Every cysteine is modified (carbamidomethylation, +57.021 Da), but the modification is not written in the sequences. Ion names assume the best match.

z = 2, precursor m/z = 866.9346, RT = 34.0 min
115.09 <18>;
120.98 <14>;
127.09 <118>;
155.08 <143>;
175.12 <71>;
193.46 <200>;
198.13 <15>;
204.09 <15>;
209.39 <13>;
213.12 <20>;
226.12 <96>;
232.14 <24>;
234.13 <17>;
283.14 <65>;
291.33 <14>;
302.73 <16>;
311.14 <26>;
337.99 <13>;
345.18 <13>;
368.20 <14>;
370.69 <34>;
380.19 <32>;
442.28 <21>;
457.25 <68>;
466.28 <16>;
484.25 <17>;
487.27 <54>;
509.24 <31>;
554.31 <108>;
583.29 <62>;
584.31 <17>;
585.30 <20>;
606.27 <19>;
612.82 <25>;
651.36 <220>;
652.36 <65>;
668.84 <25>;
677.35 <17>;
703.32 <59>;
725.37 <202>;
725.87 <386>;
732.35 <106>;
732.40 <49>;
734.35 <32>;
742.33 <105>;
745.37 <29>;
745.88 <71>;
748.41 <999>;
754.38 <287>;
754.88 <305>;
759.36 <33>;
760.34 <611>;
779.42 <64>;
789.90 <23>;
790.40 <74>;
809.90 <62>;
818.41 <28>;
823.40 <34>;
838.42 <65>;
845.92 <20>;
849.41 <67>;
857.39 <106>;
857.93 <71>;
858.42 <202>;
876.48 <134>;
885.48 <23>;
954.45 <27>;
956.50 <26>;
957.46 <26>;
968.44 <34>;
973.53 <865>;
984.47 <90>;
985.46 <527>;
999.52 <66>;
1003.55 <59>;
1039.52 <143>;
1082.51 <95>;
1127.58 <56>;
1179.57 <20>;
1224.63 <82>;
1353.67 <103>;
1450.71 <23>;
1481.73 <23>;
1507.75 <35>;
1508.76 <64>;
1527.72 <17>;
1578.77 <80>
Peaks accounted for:
175.12,y1+ +R
232.14,y2+ +G
457.25,y4+ +PQ
554.31,y5+ +P
651.36,y6+ +P
748.41,y7+ +P
885.48,y8+ +H
999.52,y10+ +GG
1127.58,y11+ +Q
1353.67,y13+ +PQ[Deamidated]
677.35,y13++
725.87,y14++ +P
1507.75,y15+ +G
754.38,y15++
818.41,y16++ +Q
226.12,b2+ +PQ
283.14,b3+ +G
380.19,b4+ +P
734.35,b7+ +PQ[Deamidated]Q
985.46,b10+ +GGH
1082.51,b11+ +P
1179.57,b12+ +P
809.90,y16-NH3++
198.13,a2+
957.46,a10+
857.93,p-H2O++
858.42,p-NH3++
127.09,GP-CO internal
155.08,GP internal
509.24,PPQ[Deamidated]QG internal
606.27,PQ[Deamidated]QGGH internal
754.88,y15++ isotope
Possible identities:
  PQGPPQ[Deamidated]QGGHPPPPQGR | highly likely, 85%
  PQGPQ[Deamidated]PQGGHPPPPQGR | less likely, 10%
Two adjacent residues could be the other way round.
Modifications: deamidation on Q6; Formula: C75H113N25O23; Theoretical neutral mass: 1731.8441 Da; Error: +6.1 ppm; Source protein: Salivary acidic proline-rich phosphoprotein 1/2 (PRH1, P02810); Position in protein: 91-107; Taxon: Homo sapiens; Order not shown by the fragments: P5-Q6, P14-Q15

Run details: The sample under study is from Homo sapiens. Recorded for this sample: material: saliva; clinical group: healthy; fraction: 5. Protease for the digest: trypsin. Tandem mass spectra were obtained by HCD.